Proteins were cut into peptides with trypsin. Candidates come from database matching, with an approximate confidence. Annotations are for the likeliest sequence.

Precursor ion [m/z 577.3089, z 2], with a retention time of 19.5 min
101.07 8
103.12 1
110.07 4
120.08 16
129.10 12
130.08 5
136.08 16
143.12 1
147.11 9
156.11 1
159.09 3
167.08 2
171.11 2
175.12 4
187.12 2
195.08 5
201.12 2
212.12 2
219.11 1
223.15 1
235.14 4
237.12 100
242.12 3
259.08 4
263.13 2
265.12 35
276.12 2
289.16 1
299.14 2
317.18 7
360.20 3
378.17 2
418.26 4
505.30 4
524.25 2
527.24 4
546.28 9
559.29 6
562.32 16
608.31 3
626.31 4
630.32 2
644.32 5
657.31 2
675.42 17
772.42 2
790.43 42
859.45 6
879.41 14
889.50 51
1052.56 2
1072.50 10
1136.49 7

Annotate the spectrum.
147.11 (y1+); 418.26 (y4+); 505.30 (y5+); 562.32 (y6+); 790.43 (y8+); 889.50 (y9+); 1052.56 (y10+); 265.12 (b2+); 129.10 (y1-H2O+); 772.42 (y8-H2O+); 237.12 (a2+); 143.12 (LG-CO internal); 171.11 (LG internal); 378.17 (YVD internal); 136.08 (imm(Y))

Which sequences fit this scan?
TYVDLGSTAVK
Match confidence: very high